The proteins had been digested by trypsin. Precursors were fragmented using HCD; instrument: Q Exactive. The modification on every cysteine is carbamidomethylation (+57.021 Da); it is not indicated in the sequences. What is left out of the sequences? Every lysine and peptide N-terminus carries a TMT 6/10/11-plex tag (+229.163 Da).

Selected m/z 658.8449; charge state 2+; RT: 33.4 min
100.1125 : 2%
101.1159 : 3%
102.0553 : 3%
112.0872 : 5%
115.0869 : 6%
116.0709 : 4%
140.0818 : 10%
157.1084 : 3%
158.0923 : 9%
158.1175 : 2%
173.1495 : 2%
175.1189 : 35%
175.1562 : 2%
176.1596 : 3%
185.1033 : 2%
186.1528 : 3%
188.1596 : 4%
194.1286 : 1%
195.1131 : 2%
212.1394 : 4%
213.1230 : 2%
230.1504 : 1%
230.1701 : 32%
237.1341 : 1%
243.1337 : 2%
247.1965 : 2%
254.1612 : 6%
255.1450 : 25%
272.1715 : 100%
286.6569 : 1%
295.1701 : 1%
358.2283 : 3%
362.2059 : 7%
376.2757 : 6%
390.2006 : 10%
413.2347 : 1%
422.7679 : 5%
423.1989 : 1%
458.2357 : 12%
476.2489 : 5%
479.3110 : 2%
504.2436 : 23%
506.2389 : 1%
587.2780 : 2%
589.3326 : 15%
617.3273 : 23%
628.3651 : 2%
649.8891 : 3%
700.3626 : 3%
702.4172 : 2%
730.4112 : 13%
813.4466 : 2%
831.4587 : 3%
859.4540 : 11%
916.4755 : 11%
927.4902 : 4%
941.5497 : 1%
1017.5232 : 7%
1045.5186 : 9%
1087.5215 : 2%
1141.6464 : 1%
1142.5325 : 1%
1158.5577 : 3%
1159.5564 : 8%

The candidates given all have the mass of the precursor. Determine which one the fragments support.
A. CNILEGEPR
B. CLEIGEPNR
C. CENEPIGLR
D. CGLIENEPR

A - CNILEGEPR. Totals of matched b and y ions: 14 for A, 3 for B, 3 for C and 6 for D.

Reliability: almost certain, 99%
Identified fragments:
272.1715: y2
175.1189: y1
230.1701: intact tag
255.1450: y2-NH3
617.3273: b3
504.2436: b2
589.3326: a3
730.4112: b4
458.2357: y4
859.4540: b5
916.4755: b6
390.2006: b1
158.0923: y1-NH3
1045.5186: b7
362.2059: a1
1017.5232: a7
254.1612: y2-H2O
112.0872: Imm-R-NH3
476.2489: a2
927.4902: y8
157.1084: y1-H2O
102.0553: Imm-E
831.4587: a5
700.3626: y6
243.1337: int(LE)
813.4466: y7
702.4172: a4
587.2780: y5